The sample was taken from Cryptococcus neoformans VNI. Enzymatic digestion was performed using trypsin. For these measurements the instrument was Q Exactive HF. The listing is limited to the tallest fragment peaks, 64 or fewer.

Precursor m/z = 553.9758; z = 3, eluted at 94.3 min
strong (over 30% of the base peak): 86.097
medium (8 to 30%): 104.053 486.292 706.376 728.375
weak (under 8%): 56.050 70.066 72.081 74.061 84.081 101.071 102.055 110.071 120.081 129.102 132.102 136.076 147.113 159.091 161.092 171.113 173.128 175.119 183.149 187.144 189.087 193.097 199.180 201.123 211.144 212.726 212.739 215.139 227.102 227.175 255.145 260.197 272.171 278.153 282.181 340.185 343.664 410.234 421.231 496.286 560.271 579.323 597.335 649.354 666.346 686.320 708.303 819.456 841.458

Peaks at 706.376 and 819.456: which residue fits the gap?
They sit 113.080 apart, and that matches leucine or isoleucine (L/I) (residue mass 113.084).

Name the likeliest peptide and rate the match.
1. RPLETMLLGYPELK	0.99

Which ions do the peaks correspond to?
147.113 y1+, 74.061 y1++, 260.197 y2+, 486.292 y4+, 649.354 y5+, 706.376 y6+, 819.456 y7+, 410.234 y7++, 496.286 b4+, 597.335 b5+, 728.375 b6+, 841.458 b7+, 421.231 b7++, 129.102 y1-H2O+, 175.119 b3-H2O++, 579.323 b5-H2O+, 171.113 internal-LG, 183.149 internal-PL-CO, 199.180 internal-LL-CO, 211.144 internal-PL, 227.102 internal-PE, 227.175 internal-LL, 340.185 internal-PLE, 70.066 P immonium, 84.081 K-NH3 immonium, 86.097 L/I immonium, 102.055 E immonium, 104.053 M immonium, 136.076 Y immonium